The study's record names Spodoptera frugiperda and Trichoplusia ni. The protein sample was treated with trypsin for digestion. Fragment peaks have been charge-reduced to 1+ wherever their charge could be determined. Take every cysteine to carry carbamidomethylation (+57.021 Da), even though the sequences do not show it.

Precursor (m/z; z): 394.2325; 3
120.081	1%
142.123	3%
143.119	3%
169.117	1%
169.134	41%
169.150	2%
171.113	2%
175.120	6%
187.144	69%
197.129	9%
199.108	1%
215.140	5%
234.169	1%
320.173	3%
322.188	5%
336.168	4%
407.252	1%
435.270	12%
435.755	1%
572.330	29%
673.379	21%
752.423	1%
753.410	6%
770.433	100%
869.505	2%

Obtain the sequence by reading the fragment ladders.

The precursor at m/z 394.2325, charge 3+, has a neutral mass of 1179.676 Da.

The y ions, taken from the C-terminus, build up from water plus a proton (19.018):
y1 175.120: +156.102 = R
y2 322.188: +147.068 = F
y3 435.270: +113.082 = L/I
y4 572.330: +137.060 = H
y5 673.379: +101.049 = T
y6 770.433: +97.054 = P
y7 869.505: +99.072 = V
Remainder from the last y ion to MH+: 311.18 = unidentified residues

Sequence with mass gaps: <311.18>VPTHLFR. Any L could be I.

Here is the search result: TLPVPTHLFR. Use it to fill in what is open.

- TLP: calculated 311.185, observed 311.18
The peptide's calculated mass is 1179.676 Da.

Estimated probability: 99%
Peaks accounted for: y6 = 770.433 | a2 = 187.144 | y4 = 572.330 | y5 = 673.379 | y3 = 435.270 | b2-18 = 197.129 | y6-17 = 753.410 | y1 = 175.120 | b2 = 215.140 | y2 = 322.188 | internal-PTH = 336.168 | internal-PT-28 = 171.113 | y7 = 869.505 | internal-PT = 199.108 | imm. F = 120.081 | y6-18 = 752.423